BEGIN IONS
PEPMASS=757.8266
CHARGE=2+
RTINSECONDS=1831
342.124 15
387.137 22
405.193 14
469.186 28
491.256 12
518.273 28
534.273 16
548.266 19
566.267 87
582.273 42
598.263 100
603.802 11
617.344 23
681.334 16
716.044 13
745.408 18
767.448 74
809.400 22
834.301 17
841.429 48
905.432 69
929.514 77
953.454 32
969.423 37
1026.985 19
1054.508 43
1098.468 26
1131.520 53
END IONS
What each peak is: 598.263 y9²⁺, 566.267 y9-CH4SO²⁺, 905.432 y7-CH4SO, 1131.520 y9-CH4SO, 582.273 y4, 969.423 y7, 518.273 y4-CH4SO, 469.186 y3, 1098.468 y8, 617.344 y5-CH4SO, 809.400 y6, 834.301 b7, 681.334 y5, 342.124 internal DPE
Possible identities:
  FGDPEC(cam)QVLM(ox)M(ox)R [very strong, 99%]
Modifications: carbamidomethylation on C6, oxidation on M10 and oxidation on M11; Monoisotopic mass: 1513.6364 Da; Matched intensity: 57%; Bond coverage: 7 of 11; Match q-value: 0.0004; Observed mass: 1513.639 Da; Order taken from the database: F1-D3, M10-R12

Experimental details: The biological material was derived from Arabidopsis thaliana. Conditions of this sample: strain: Col-0; time: 2.5 weeks growth; medium: soil, 16 hour photoperiod. The proteins underwent trypsin digestion. Acquired on Q Exactive.